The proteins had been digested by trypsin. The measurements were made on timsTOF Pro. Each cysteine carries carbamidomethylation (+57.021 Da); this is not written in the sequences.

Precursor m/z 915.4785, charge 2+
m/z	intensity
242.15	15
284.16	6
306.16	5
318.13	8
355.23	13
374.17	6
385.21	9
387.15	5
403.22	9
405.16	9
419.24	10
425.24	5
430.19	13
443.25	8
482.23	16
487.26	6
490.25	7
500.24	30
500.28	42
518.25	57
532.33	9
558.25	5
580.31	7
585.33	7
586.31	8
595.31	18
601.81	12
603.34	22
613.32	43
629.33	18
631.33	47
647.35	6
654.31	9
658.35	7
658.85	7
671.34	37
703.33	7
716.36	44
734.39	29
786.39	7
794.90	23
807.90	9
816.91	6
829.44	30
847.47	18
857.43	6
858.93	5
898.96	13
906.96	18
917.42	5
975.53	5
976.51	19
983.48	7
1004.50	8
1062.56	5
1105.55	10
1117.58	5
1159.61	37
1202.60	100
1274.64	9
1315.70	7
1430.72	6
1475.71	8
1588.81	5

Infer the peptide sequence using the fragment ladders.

Precursor: m/z 915.4785; charge: 2+; neutral mass: 1828.942 Da.

Start at 19.018 (water plus a proton) and follow the y series from the C-terminus:
y2 306.16: +287.14 = possibly M + R, or T + W (order not shown)
y3 419.24: +113.08 = L/I
y4 532.33: +113.09 = L/I
y5 647.35: +115.02 = D
y6 734.39: +87.04 = S
y7 847.47: +113.08 = L/I
y8 975.53: +128.06 = Q
y9 1062.56: +87.03 = S
y10 1159.61: +97.05 = P
y11 1274.64: +115.03 = D
y13 1475.71: +201.07 = possibly N + S (order not shown)
y14 1588.81: +113.10 = L/I
From the end of the y ladder to the whole peptide (MH+): 241.14 = possibly L/I + Q (order not shown)

b ladder, starting at 1.007 for a proton, read from the N-terminus:
b2 242.15: +241.14 = possibly L/I + Q (order not shown)
b3 355.23: +113.08 = L/I
b ion 671.34: +316.11 = a gap, left open
b ion 983.48: +312.14 = a gap, left open

Combined: {241.14}L{201.07}DPSQLSDLL{287.14}. These steps give only the mass of each gap. Read L as L or I.

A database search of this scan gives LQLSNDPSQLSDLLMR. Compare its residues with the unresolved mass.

241.14 Da is LQ, whose residues add up to 241.143.
201.07 Da is SN, whose residues add up to 201.075.
287.14 Da is MR, whose residues add up to 287.142.
Its calculated mass is 1828.935 Da, and the precursor gives 1828.942.

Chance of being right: 99%
Marked peaks: 242.15 -> b2, 306.16 -> y2, 355.23 -> b3, 419.24 -> y3, 425.24 -> b4-NH3, 430.19 -> internal LSND, 532.33 -> y4, 580.31 -> y10²⁺, 647.35 -> y5, 654.31 -> b6-NH3, 671.34 -> b6, 734.39 -> y6, 786.39 -> y14-NH3²⁺, 794.90 -> y14²⁺, 847.47 -> y7, 858.93 -> y15²⁺, 906.96 -> prec-NH3²⁺, 975.53 -> y8, 983.48 -> b9, 1062.56 -> y9, 1159.61 -> y10, 1274.64 -> y11, 1475.71 -> y13, 1588.81 -> y14